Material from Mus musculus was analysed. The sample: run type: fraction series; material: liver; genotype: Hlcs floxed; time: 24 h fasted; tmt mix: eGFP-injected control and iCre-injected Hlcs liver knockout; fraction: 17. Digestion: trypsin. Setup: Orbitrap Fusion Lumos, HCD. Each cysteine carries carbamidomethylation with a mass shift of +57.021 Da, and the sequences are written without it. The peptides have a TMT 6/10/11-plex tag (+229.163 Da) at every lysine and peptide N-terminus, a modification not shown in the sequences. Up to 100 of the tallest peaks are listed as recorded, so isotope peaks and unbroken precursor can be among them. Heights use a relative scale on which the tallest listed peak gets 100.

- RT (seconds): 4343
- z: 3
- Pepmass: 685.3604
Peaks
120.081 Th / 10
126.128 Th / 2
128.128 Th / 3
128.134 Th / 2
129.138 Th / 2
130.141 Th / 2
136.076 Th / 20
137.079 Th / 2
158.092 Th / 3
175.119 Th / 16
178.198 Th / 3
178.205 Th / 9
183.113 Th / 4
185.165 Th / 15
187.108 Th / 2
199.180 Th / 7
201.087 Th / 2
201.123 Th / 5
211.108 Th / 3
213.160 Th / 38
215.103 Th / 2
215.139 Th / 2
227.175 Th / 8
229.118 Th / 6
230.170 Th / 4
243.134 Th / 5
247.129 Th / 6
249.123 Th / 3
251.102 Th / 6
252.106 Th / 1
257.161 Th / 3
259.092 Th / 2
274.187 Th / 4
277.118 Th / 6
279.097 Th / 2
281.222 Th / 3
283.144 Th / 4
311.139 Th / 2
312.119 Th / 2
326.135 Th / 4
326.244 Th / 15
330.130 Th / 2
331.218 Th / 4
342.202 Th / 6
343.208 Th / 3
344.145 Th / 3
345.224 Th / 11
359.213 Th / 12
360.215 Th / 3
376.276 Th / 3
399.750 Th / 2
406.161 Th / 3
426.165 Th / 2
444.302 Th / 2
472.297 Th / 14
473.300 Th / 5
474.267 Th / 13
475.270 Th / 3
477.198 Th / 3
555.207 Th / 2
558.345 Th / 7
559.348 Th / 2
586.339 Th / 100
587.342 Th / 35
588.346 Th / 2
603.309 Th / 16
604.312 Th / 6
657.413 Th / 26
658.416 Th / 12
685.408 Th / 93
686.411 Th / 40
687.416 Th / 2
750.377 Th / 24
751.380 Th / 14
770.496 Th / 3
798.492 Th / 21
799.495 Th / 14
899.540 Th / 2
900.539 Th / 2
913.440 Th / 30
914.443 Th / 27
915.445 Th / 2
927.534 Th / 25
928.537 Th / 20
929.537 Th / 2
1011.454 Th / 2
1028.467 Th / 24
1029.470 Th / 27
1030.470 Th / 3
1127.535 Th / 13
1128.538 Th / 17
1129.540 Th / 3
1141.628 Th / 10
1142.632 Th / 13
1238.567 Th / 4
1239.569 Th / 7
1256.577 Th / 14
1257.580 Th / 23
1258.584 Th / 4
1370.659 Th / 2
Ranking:
#1 ELNVIEVDYFEEAVR 0.99
Mods: only the fixed ones; Chemical formula: C90[13C]4H145N20[15N]O30; Mass error: +1.1 ppm; Matched intensity: 74%; Backbone bonds with an ion: 13 of 14; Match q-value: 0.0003; Protein: Peroxisomal succinyl-coenzyme A thioesterase (Acot4, Q8BWN8); Protein's organism: Mus musculus; Precursor neutral mass: 2053.059 Da
Ion assignments: y1 175.119; y2 274.187; y3 345.224; y4 474.267; y5 603.309; y6 750.377; y7 913.440; y8 1028.467; y9 1127.535; y10 1256.577; b1 359.213; b2 472.297; b3 586.339; b5 798.492; b6 927.534; b8 1141.628; y1-17 158.092; y2-17 257.161; y10-18 1238.567; a1 331.218; a2 444.302; a3 558.345; a5 770.496; a6 899.540; int. VI-28 185.165; int. VD-28 187.108; int. EA 201.087; int. EV-28 201.123; int. EV-18 211.108; int. VI 213.160; int. VD 215.103; int. IE-28 215.139; int. EV 229.118; int. IE 243.134; int. FE-28 249.123; int. DY-28 251.102; int. EE 259.092; int. FE 277.118; int. DY 279.097; int. YF-28 283.144; int. YF 311.139; int. EEA-18 312.119; int. EVD-18 326.135; int. EEA 330.130; int. VIE 342.202; int. EVD 344.145; int. FEE 406.161; int. DYF 426.165; int. FEEA 477.198; int. DYFE 555.207; immonium F 120.081; immonium Y 136.076; cleaved tag 230.170; reporter ion 126.128; reporter ion 128.128; reporter ion 128.134; reporter ion 129.138; reporter ion 130.141; immonium Y M+1 137.079; int. DY-28 M+1 252.106; int. VIE M+1 343.208; b1 M+1 360.215; b2 M+1 473.300; y4 M+1 475.270; a3 M+1 559.348; b3 M+1 587.342; b3 M+2 588.346; y5 M+1 604.312; y6 M+1 751.380; b5 M+1 799.495; a6 M+1 900.539; y7 M+1 914.443; y7 M+2 915.445; b6 M+1 928.537; b6 M+2 929.537; y8 M+1 1029.470; y8 M+2 1030.470; y9 M+1 1128.538; y9 M+2 1129.540; b8 M+1 1142.632